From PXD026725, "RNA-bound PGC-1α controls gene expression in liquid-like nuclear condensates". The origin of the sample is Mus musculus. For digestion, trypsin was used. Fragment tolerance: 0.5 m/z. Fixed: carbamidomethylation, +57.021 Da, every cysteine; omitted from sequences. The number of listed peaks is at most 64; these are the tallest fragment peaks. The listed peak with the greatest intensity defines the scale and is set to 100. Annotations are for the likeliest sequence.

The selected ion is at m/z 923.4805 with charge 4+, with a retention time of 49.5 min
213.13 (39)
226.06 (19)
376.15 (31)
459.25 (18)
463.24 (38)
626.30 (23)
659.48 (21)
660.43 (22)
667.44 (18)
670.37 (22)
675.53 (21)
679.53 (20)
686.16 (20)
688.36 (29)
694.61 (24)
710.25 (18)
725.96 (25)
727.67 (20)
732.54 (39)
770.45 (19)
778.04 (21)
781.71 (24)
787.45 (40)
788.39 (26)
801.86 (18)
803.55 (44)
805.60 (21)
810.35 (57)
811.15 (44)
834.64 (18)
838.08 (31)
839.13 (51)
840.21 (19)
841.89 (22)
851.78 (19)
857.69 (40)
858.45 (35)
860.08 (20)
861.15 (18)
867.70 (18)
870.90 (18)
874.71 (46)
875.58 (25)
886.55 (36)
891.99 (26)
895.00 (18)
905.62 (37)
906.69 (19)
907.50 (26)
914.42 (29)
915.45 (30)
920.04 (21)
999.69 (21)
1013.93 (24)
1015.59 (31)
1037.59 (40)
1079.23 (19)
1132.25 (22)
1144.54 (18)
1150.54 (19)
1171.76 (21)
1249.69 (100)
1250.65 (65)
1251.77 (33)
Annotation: 213.13 (b2-NH3) | 376.15 (y3) | 463.24 (y4) | 660.43 (a6) | 670.37 (b6-H2O) | 675.53 (y6) | 688.36 (b6) | 732.54 (y7) | 770.45 (b7-NH3) | 787.45 (b7) | 788.39 (b7 isotope) | 803.55 (y8) | 874.71 (y9) | 875.58 (y9 isotope) | 886.55 (b8) | 1015.59 (b9) | 1037.59 (y10) | 1249.69 (y12) | 1250.65 (y12 isotope)
Proposed sequence: KTLDTEVVEKPTKEETVVENATPDYAAGLVSTQK
Confidence in the match: highly likely, 90%
Modifications: none | Molecular formula: C160H264N40O59 | Theoretical neutral mass: 3689.8887 Da | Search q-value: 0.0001 | Source protein: Negative elongation factor A (Nelfa, Q8BG30) | Protein positions: 276-309